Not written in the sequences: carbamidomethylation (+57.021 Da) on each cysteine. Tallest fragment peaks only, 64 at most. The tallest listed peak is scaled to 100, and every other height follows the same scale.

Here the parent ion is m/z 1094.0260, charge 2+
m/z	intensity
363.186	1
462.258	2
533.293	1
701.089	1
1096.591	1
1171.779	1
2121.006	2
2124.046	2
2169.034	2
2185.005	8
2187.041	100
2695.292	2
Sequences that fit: {"LAFGESLMTHAM[+15.9949]TFTAVSEK": "30%", "LAFGESLM[+15.9949]THAMTFTAVSEK": "30%"}
Matched peaks (top candidate): y3 = 363.186 | y4 = 462.258 | y5 = 533.293 | precursor = 2187.041

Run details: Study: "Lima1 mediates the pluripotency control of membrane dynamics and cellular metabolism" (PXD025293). The sample derives from Mus musculus. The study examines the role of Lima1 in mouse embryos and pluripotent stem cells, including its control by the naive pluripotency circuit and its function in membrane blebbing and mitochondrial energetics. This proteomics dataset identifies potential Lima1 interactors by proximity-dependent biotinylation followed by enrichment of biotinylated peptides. Conditions of this sample: treatment: proximity-dependent biotinylation of Lima1 interactors; extract: anti-biotin antibody enrichment of biotinylated peptides. Proteins were cut into peptides with trypsin. What were the spectra measured on? timsTOF Pro. Charge deconvolution was applied to those fragments whose charge was readable.